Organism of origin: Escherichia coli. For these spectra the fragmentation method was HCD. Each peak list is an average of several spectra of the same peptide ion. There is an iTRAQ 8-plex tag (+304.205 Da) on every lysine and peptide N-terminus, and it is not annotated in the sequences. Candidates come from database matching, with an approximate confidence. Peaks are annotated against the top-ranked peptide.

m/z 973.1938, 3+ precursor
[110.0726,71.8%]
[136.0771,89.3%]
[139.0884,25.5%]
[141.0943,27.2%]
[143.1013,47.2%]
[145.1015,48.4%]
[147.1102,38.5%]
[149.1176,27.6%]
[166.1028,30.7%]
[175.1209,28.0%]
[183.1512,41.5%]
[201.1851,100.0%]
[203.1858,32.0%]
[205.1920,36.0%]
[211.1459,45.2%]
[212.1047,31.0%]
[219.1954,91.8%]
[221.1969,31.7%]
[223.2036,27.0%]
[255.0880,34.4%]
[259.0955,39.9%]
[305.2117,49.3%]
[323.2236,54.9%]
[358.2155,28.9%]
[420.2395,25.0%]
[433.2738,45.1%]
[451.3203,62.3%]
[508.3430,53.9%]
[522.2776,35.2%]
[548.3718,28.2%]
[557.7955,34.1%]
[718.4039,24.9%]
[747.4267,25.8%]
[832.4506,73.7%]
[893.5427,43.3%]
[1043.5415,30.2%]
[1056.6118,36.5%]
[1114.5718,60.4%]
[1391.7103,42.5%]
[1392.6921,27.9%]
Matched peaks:
immonium Y	136.0771
internal-PGG	212.1047
tag ion	305.2117
internal-PLF	358.2155
b1	433.2738
y1	451.3203
y2	508.3430
b4	718.4039
b5	832.4506
y7	893.5427
b8	1043.5415
y8	1056.6118
b9	1114.5718
b11	1391.7103
b11 iso1	1392.6921
Candidate: QVADNPGGAYNPLFLYGGTGLGK
Reliability: very likely, 90%
Lower-ranked matches: -
PTMs: only the fixed ones; Chemical formula: C119[13C]14H205N33[15N]2O38; Theoretical neutral mass: 2916.5595 Da; Bond coverage: 10 of 22; Species: Escherichia coli; Order not fixed by the main ion series: V2-D4, P6-G8, Y10-N11, P12-L15, G17-L21